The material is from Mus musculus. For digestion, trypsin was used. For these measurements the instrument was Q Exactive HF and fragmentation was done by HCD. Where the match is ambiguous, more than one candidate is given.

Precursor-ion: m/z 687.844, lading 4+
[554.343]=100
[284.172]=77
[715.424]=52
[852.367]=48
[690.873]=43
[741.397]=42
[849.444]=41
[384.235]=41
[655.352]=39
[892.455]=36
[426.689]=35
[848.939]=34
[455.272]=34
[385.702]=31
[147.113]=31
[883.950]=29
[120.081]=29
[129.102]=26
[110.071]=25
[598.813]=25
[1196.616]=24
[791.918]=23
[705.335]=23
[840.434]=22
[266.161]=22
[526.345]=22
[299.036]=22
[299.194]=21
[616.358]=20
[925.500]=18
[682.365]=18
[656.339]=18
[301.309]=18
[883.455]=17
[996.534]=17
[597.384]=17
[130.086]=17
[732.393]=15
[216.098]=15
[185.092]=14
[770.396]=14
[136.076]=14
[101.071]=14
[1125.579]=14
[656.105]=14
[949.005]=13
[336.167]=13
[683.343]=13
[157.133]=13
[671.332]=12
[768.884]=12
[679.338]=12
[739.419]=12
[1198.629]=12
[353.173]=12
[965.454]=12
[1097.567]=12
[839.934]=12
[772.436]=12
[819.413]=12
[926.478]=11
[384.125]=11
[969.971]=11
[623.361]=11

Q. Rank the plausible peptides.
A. VQRAVC(triox)M(ox)LSNTTAIAEAWARLDHK [very likely, 90%]

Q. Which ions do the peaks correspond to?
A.
  101.071 imm. Q
  110.071 imm. H
  129.102 y1-H2O
  130.086 y1-NH3
  147.113 y1
  216.098 NT internal
  266.161 y2-H2O
  284.172 y2
  299.036 C(triox)M(ox) internal
  353.173 b6²⁺
  384.235 b3
  426.689 b7²⁺
  455.272 b4
  526.345 a5
  554.343 b5
  598.813 y10²⁺
  655.352 y11²⁺
  682.365 y12-NH3²⁺
  683.343 parent-H2O⁴⁺
  690.873 y12²⁺
  705.335 b6
  732.393 y13-H2O²⁺
  739.419 y6
  741.397 y13²⁺
  791.918 y14²⁺
  839.934 y15-H2O²⁺
  840.434 y15-NH3²⁺
  848.939 y15²⁺
  849.444 y15²⁺+i
  852.367 b7
  883.455 y16-H2O²⁺
  883.950 y16-NH3²⁺
  892.455 y16²⁺
  925.500 y7
  949.005 y17²⁺
  965.454 b8
  996.534 y8
  1125.579 y9
  1196.616 y10

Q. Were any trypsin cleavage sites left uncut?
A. It contains 2, located after R3 and R20.